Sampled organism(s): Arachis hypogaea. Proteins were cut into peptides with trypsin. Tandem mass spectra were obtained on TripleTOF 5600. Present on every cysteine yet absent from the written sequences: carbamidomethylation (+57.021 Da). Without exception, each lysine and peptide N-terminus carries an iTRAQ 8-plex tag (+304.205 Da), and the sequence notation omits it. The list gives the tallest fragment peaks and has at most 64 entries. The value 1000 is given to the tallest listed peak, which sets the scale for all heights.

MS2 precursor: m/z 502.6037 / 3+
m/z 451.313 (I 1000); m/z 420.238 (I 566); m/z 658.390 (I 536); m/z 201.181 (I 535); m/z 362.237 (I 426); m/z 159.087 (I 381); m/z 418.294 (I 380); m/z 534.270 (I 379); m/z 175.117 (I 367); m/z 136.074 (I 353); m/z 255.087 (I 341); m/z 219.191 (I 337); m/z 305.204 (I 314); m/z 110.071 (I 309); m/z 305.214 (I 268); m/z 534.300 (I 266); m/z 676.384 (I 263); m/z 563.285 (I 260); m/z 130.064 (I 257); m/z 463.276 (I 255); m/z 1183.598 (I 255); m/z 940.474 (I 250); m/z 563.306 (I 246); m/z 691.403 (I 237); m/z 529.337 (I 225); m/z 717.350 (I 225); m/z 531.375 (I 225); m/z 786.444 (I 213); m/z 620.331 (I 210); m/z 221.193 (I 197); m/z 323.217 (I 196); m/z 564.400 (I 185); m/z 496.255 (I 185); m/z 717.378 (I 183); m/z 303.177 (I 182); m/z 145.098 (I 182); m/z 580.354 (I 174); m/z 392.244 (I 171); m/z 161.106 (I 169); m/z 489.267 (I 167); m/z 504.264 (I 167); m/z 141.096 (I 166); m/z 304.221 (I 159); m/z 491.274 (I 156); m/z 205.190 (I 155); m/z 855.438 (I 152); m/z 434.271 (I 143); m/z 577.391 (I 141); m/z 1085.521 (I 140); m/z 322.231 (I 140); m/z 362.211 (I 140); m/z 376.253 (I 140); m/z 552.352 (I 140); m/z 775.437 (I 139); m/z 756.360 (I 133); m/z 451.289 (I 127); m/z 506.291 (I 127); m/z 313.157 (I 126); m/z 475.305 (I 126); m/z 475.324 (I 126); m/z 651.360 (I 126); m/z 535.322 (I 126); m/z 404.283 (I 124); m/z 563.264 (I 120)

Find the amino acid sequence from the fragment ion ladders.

With m/z 502.6037 and charge 3+, the precursor has a neutral mass of 1504.789 Da.

y ladder, read from the C-terminal end, beginning with water plus a proton (19.018):
y1 175.117: +156.099 = R
y2 303.177: +128.060 = Q
y4 529.337: +226.160 = tentatively L/I + L/I
y5 658.390: +129.053 = E
y6 786.444: +128.054 = Q
From the last y ion to the whole peptide (MH+): 719.35 = a stretch that the mass alone does not identify

The steps fix [719.35 Da]QE[226.160 Da]QR, where a mass stands for residues that they leave open.

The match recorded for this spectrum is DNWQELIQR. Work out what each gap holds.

(itraq8)-DNW weighs 719.355, for the gap of 719.35.
LI weighs 226.168, for the gap of 226.160.
Total: 1504.794 Da calculated, 1504.789 Da from the precursor.

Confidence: firm
Annotated peaks:
| m/z | ion |
|---|---|
| 175.117 | y1 |
| 303.177 | y2 |
| 529.337 | y4 |
| 658.390 | y5 |
| 786.444 | y6 |
| 420.238 | b1 |
| 392.244 | a1 |
| 506.291 | a2 |
| 305.214 | tag ion |